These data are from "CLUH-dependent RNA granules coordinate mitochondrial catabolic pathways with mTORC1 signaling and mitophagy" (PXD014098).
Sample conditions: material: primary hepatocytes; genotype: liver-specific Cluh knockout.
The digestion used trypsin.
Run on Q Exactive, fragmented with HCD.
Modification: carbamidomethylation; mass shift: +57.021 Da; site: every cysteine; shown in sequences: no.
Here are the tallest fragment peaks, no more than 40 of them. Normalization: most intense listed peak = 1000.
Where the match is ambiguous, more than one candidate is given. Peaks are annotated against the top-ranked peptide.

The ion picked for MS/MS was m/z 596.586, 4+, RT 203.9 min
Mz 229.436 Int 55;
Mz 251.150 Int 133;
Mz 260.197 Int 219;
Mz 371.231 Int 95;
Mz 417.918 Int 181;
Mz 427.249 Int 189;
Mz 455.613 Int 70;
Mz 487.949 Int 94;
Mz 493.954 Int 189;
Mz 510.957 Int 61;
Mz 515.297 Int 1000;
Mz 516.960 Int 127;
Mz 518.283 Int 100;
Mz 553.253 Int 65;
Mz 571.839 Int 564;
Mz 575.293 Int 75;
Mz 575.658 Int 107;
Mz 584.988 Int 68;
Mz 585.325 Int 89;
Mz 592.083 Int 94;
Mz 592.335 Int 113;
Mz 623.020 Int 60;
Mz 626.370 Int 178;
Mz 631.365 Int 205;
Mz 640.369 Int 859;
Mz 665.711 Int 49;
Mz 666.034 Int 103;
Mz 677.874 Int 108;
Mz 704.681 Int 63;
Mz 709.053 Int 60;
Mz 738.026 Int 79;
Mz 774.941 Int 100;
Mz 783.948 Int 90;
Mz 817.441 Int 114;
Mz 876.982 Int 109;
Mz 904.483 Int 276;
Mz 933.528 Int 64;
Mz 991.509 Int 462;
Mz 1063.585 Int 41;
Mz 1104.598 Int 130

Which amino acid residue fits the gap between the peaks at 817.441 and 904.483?
Gap 87.042: serine (S), residue mass 87.032.

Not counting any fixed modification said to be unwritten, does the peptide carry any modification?
No, nothing to report.

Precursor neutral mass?
A neutral mass of 2382.315 Da follows from (m/z − 1.00728) × 4.

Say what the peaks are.
515.297 is b8^2, 640.369 is b10^2, 571.839 is b9^2, 991.509 is y8, 904.483 is y7, 260.197 is y2, 631.365 is y5, 427.249 is b10^3, 493.954 is b12^3, 251.150 is internal LH, 1104.598 is y9, 817.441 is y6, 592.335 is prec-NH3^4, 876.982 is b14^2, 677.874 is y11^2, 774.941 is b13-H2O^2, 518.283 is y4, 371.231 is y3-H2O, 592.083 is prec-H2O^4, 783.948 is b13^2, 585.325 is b14^3 13C, 584.988 is b14^3, 933.528 is b15^2

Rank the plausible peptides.
1. LRELRVFDLHLSSWLEELK (high)

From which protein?
3 beta-hydroxysteroid dehydrogenase type 7 (Hsd3b7, Q9EQC1), residues 36 to 54.

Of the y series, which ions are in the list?
y2, y4, y5, y6, y7, y8, y9 and y11.

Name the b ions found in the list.
b8, b9, b10, b12, b13, b14 and b15.

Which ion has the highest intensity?
The identity of the m/z 515.297 peak is b8^2: the first 8 residues (LRELRVFD), charge 2+.